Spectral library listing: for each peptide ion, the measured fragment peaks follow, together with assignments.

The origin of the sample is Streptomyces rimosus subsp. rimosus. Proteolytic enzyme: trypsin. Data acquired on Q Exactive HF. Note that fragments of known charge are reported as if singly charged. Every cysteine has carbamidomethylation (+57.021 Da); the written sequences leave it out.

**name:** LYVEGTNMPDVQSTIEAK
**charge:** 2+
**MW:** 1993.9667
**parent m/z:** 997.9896
               mz RelativeIntensity             label
          147.113                53                y1
          175.119                80
          185.164                37
          191.087                48
          201.123                74            y2-NH3
          213.086                32       PD internal
          213.161                41
          216.097                30       TN internal
          218.151                92                y2
          229.118                95       VE internal
          232.140                33
          249.160               296                a2
          277.155               479                b2
          286.139                37      VEG internal
          312.152                45
          329.183                75            y3-H2O
          347.191                35                y3
          376.224                96                b3
          384.152                42
          386.210                35
          392.182                33      YVE internal
          440.214                69     PDVQ internal
          446.242                28
          460.282                42                y4
          505.264                34                b4
          515.189                56
          533.204                32
          561.328                58                y5
          610.281                54
          645.324                32            b6-H2O
          648.360               149                y6
          723.367                38
          741.371                31
          759.384                55            y7-NH3
          760.363                35            b7-NH3
          776.418                84                y7
          777.392                36
          811.383                32
          852.401                30
          870.420                69
          875.486               123                y8
          890.465                63
          908.418                62                b8
          941.453                27             y17²⁺
          966.488                36
          976.513                42
          979.497                30
          989.485                33      parent-NH3²⁺
          990.508                55                y9
         1069.545                56           y10-H2O
         1087.566               999               y10
         1177.634               106
         1218.606               158               y11
         1219.592                53
         1332.651               163               y12
         1433.706                66               y13
         1434.685                28
         1472.702                36           y14-H2O
         1490.719               219               y14
         1555.774                36
         1601.760                28           y15-H2O
         1602.741                38           y15-NH3
         1619.762               183               y15
         1718.816                29               y16
END
Certainty: confident